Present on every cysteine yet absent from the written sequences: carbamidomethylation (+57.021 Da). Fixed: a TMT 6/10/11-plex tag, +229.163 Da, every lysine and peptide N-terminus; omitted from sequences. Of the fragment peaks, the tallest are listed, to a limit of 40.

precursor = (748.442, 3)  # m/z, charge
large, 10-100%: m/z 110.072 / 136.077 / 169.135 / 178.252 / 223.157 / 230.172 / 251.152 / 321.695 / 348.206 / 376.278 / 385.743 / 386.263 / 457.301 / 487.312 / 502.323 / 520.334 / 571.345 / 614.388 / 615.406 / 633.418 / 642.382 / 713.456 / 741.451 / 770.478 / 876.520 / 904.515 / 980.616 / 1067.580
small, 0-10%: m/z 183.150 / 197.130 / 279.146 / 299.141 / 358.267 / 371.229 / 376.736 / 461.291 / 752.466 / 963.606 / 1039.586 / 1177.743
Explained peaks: none
What it could be: no confident match
Measured neutral mass: 2242.304 Da

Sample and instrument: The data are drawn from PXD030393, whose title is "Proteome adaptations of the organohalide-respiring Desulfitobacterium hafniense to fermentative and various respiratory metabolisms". Sample source (organism): Desulfitobacterium hafniense DCB-2. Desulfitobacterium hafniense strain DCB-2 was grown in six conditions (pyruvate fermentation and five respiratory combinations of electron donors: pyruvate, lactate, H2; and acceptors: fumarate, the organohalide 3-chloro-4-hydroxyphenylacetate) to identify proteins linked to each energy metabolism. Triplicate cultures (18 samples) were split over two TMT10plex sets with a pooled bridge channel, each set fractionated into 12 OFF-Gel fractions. Sample conditions: strain: DCB-2; material: cells; extract: OFF-Gel peptide fraction; fraction: 12. The protease here was trypsin. Mass spectrometer Orbitrap Fusion Lumos, fragmentation HCD.